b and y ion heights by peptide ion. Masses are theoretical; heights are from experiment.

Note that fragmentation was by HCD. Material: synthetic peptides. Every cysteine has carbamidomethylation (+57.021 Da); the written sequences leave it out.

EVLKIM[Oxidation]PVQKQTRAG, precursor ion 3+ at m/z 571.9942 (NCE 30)
147.08[71] = y2
229.12[61] = b2
330.69[13] = y6++
342.20[8] = b3
394.72[5] = y7++
404.23[21] = y4
492.78[42] = y9++
532.28[45] = y5
591.85[5] = b10++
622.84[82] = y11++
660.38[55] = y6
686.89[95] = y12++
730.42[16] = b6
743.43[100] = y13++
788.44[71] = y7
984.56[29] = y9

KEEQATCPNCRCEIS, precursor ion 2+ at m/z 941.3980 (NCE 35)
219.13[3] = y2
258.14[17] = b2
387.19[18] = b3
515.25[10] = b4
586.28[19] = b5
664.31[12] = y5
687.33[14] = b6
687.80[6] = b11++
767.81[8] = b12++
824.34[13] = y6
832.33[63] = b13++
847.36[25] = b7
877.35[3] = y14++
888.88[47] = b14++
938.38[9] = y7
1035.43[100] = y8
1195.47[44] = y9
1296.51[45] = y10
1367.55[33] = y11
1495.61[10] = y12
1624.65[3] = y13

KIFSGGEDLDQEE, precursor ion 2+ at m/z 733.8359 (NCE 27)
148.06[67] = y1
242.19[14] = b2
277.10[40] = y2
389.25[36] = b3
405.16[21] = y3
417.70[5] = b8++
474.25[7] = b9++
476.29[16] = b4
520.19[15] = y4
531.76[33] = b10++
533.31[8] = b5
590.33[8] = b6
595.79[14] = b11++
660.31[33] = b12++
719.37[33] = b7
834.40[69] = b8
947.48[93] = b9
1062.51[100] = b10
1078.42[8] = y10
1190.57[56] = b11
1319.61[5] = b12

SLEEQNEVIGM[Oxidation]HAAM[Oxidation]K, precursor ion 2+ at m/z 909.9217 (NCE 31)
147.11[9] = y1
201.12[66] = b2
294.15[26] = y2
330.17[46] = b3
365.19[31] = y3
436.22[30] = y4
459.21[32] = b4
573.28[35] = y5
587.27[15] = b5
616.79[3] = y11++
680.82[10] = y12++
701.31[13] = b6
720.32[12] = y6
727.83[2] = b13++
745.34[18] = y13++
777.34[100] = y7
809.86[19] = y14++
830.35[33] = b7
866.41[3] = y15++
890.42[73] = y8
929.42[14] = b8
989.49[39] = y9
1042.51[7] = b9
1099.53[2] = b10
1118.53[23] = y10
1232.58[34] = y11
1360.63[11] = y12
1383.62[6] = b12
1454.66[9] = b13
1489.68[7] = y13
1525.70[5] = b14
1618.72[3] = y14

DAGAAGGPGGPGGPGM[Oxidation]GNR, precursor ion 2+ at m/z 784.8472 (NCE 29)
175.12[13] = y1
187.07[7] = b2
244.09[32] = b3
289.16[5] = y2
315.13[34] = b4
346.18[24] = y3
386.17[30] = b5
429.70[13] = y9++
443.19[10] = b6
458.21[9] = y10++
493.22[4] = y4
500.21[23] = b7
535.25[83] = y12++
550.24[5] = y5
563.76[50] = y13++
592.27[39] = y14++
597.26[4] = b8
627.79[44] = y15++
647.29[43] = y6
654.28[9] = b9
663.30[6] = y16++
691.82[19] = y17++
704.31[24] = y7
711.31[19] = b10
727.33[12] = y18++
761.34[10] = y8
858.39[97] = y9
865.38[4] = b12
915.41[37] = y10
922.40[7] = b13
972.43[18] = y11
1069.48[100] = y12
1126.51[49] = y13
1183.53[89] = y14
1223.51[2] = b16
1254.56[35] = y15

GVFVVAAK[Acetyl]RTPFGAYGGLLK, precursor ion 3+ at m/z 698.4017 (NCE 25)
147.11[2] = y1
157.10[3] = b2
304.17[23] = b3
403.23[19] = b4
485.80[3] = b9++
502.30[8] = b5
511.79[5] = y10++
536.32[3] = b10++
573.34[4] = b6
640.36[13] = y12++
644.38[2] = b7
650.39[2] = y6
658.38[1] = b12++
721.42[1] = y7
725.41[16] = y13++
760.93[35] = y14++
778.45[8] = y8
796.45[91] = y15++
814.48[3] = b8
845.99[100] = y16++
895.52[34] = y17++
925.51[4] = y9
969.05[22] = y18++
1022.57[15] = y10
1071.63[4] = b10
1123.61[2] = y11

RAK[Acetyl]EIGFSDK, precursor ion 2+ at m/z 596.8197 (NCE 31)
147.11[62] = y1
262.14[57] = y2
320.69[3] = b5++
349.17[51] = y3
398.25[8] = b3
496.24[11] = y4
527.29[41] = b4
553.26[30] = y5
640.38[38] = b5
666.35[16] = y6
697.40[72] = b6
795.39[3] = y7
844.47[70] = b7
931.50[42] = b8
1036.53[3] = y9
1046.53[100] = b9

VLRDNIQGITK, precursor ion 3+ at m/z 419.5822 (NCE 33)
147.11[35] = y1
213.16[2] = b2
248.16[46] = y2
299.67[2] = b5++
361.24[5] = y3
369.26[2] = b3
418.27[37] = y4
484.29[12] = b4
522.79[8] = y9++
546.32[15] = y5
579.34[17] = y10++
598.33[100] = b5
659.41[1] = y6
711.41[18] = b6
839.47[2] = b7
896.49[2] = b8

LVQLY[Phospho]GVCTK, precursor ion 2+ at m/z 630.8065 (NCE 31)
147.11[14] = y1
213.16[43] = b2
248.16[21] = y2
341.22[48] = b3
404.16[5] = y6++
408.19[76] = y3
454.30[4] = b4
460.70[8] = y7++
507.26[10] = y4
524.73[24] = y8++
564.28[61] = y5
574.26[10] = y9++
697.33[2] = b5
754.35[1] = b6
807.31[100] = y6
920.39[94] = y7
1048.45[10] = y8
1147.52[6] = y9

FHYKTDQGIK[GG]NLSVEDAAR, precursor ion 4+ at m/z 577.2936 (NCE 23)
175.12[6] = y1
246.16[6] = y2
285.13[25] = b2
317.19[10] = y3
330.67[13] = y6++
396.69[7] = b6++
432.22[35] = y4
482.91[4] = b11+++
489.23[4] = b8++
520.60[38] = b12+++
543.94[25] = y14+++
545.77[9] = b9++
549.61[42] = b13+++
561.26[100] = y5
577.63[54] = y15+++
582.64[12] = b14+++
625.65[10] = b15+++
660.33[73] = y6
663.99[6] = b16+++
666.84[7] = b10++
674.68[32] = y17+++
723.86[12] = b11++
747.36[72] = y7
757.90[12] = y13++
780.40[12] = b12++
815.41[10] = y14++
823.92[20] = b13++
860.45[8] = y8
873.45[5] = b14++

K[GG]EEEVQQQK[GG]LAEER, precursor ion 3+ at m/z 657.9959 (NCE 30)
175.12[14] = y1
304.16[34] = y2
365.17[3] = b5++
372.19[19] = b2
429.20[8] = b6++
430.24[14] = y6++
433.20[27] = y3
493.23[6] = b7++
494.26[10] = y7++
501.23[11] = b3
504.24[77] = y4
557.26[4] = b8++
558.29[9] = y8++
617.33[100] = y5
622.32[9] = y9++
630.27[27] = b4
671.86[9] = y10++
678.33[14] = b9++
729.34[44] = b5
734.87[5] = b10++
736.38[5] = y11++
770.39[3] = b11++
800.90[15] = y12++
834.91[2] = b12++
857.40[32] = b6
859.46[55] = y6
865.42[7] = y13++
985.46[12] = b7
987.52[32] = y7
1113.52[11] = b8
1115.58[16] = y8
1243.64[4] = y9

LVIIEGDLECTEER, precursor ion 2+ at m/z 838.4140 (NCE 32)
175.12[13] = y1
213.16[86] = b2
304.16[10] = y2
326.24[42] = b3
433.20[4] = y3
439.33[5] = b4
534.25[6] = y4
675.80[1] = y11++
694.28[21] = y5
732.34[1] = y12++
740.42[1] = b7
823.33[23] = y6
936.41[35] = y7
1051.44[15] = y8
1108.46[90] = y9
1237.50[100] = y10
1350.58[62] = y11
1463.67[30] = y12